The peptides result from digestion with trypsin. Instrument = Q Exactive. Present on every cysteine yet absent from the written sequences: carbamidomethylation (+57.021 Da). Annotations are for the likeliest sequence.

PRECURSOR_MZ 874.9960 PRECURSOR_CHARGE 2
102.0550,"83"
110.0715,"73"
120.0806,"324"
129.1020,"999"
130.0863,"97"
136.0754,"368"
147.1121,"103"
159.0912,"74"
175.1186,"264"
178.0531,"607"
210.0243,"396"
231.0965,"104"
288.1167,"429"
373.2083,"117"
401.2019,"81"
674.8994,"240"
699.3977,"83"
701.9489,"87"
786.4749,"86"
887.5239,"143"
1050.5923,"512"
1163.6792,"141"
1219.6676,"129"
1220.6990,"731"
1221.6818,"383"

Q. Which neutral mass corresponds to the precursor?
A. Subtract 1.00728 from the m/z and multiply the result by 2: 1747.977 Da.

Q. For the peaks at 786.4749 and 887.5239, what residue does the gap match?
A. The spacing comes out at 101.0490. That corresponds to threonine (T), residue mass 101.0477.

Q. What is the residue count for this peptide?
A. It contains 17 residues.

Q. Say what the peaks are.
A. [(1220.6990, "y12"), (1050.5923, "y10"), (288.1167, "b3"), (136.0754, "imm(Y)"), (175.1186, "y1"), (674.8994, "y13(2+)"), (887.5239, "y9"), (1163.6792, "y11"), (373.2083, "a4"), (231.0965, "b2"), (786.4749, "y8"), (102.0550, "imm(E)"), (699.3977, "b7"), (401.2019, "b4")]

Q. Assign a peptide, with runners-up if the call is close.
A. TEGLKGIYTGLSAGLLR (confident, 99%)

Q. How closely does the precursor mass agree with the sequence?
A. We calculate m/z 874.9989, so the error is -3.3 ppm.